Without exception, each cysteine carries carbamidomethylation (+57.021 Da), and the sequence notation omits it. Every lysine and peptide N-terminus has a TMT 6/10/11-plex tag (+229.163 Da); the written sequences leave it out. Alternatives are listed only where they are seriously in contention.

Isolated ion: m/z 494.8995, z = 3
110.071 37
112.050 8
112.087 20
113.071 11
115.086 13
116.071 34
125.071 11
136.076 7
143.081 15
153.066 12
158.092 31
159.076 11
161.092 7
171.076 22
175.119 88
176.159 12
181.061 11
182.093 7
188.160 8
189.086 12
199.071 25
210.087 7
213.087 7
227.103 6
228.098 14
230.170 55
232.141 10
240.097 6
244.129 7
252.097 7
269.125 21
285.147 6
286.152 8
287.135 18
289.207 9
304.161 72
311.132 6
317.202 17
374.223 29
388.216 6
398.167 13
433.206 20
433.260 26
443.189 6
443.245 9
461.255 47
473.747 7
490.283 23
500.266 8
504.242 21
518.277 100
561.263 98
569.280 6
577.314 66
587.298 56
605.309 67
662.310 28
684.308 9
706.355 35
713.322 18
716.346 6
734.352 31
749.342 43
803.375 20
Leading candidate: SGSGSESTGAEER
Assignment confidence: 99%
Modifications: only the fixed ones
Formula: C54[13C]4H96N17[15N]O27
Explained intensity: 75%
Backbone bonds with an ion: 12 of 12
Precursor neutral mass: 1481.677 Da
Order taken from the database: none
Peak annotations: 518.277 b4, 561.263 y5, 175.119 y1, 304.161 y2, 605.309 b5, 577.314 a5, 587.298 b5-H2O, 230.170 tag ion, 461.255 b3, 749.342 y7, 706.355 a6, 158.092 y1-NH3, 734.352 b6, 374.223 b2, 662.310 y6, 433.260 a3, 490.283 a4, 171.076 int(ST-H2O), 504.242 y4, 433.206 y3, 803.375 b7-H2O, 112.087 immonium R-NH3, 287.135 y2-NH3, 317.202 b1, 189.086 int(ST), 159.076 int(TG), 289.207 a1, 443.245 b3-H2O, 286.152 y2-H2O, 500.266 b4-H2O, 161.092 int(ST-CO), 716.346 b6-H2O

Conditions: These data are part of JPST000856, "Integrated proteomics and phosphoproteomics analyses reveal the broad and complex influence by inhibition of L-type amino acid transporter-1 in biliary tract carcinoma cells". Sample: Homo sapiens. Sample details: strain: KKU-100; material: biliary tract cancer cells; extract: whole proteome. Digestion was done with trypsin. Acquisition instrument: Q Exactive.